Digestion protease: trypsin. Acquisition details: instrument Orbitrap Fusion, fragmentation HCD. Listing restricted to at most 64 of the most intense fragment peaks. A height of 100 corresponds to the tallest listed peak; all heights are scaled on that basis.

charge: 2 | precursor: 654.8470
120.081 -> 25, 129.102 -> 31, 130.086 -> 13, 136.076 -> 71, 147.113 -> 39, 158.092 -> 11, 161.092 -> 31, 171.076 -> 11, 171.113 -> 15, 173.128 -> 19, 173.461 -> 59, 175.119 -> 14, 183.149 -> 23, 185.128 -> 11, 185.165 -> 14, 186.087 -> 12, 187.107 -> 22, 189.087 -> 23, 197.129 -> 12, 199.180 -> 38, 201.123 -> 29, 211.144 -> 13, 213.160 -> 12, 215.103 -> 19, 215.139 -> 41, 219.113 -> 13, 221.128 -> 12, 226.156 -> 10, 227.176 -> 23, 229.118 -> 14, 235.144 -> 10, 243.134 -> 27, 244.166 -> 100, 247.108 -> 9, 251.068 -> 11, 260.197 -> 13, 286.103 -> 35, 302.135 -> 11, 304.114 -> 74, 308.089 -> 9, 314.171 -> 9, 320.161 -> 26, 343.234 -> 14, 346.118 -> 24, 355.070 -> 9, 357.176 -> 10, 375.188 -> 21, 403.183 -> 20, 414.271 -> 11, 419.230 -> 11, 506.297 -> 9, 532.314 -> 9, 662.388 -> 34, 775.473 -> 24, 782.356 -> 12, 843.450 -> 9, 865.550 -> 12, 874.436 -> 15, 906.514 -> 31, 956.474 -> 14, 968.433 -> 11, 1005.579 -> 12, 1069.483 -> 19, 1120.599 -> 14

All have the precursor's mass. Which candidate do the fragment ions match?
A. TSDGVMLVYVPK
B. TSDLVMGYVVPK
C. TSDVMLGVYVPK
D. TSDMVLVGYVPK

It is C, TSDVMLGVYVPK.

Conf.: 99%
Annotated peaks: {"129.102": "y1-H2O", "130.086": "y1-NH3", "136.076": "imm Y", "147.113": "y1", "161.092": "a2", "171.076": "b2-H2O", "171.113": "int LG", "187.107": "int DV-CO", "189.087": "b2", "197.129": "int VP", "215.103": "int DV", "226.156": "y2-H2O", "244.166": "y2", "286.103": "b3-H2O", "302.135": "int SDV", "304.114": "b3", "320.161": "int GVY", "343.234": "y3", "375.188": "a4", "403.183": "b4", "419.230": "int GVYV", "506.297": "y4", "662.388": "y6", "775.473": "y7", "906.514": "y8", "1005.579": "y9", "1120.599": "y10"}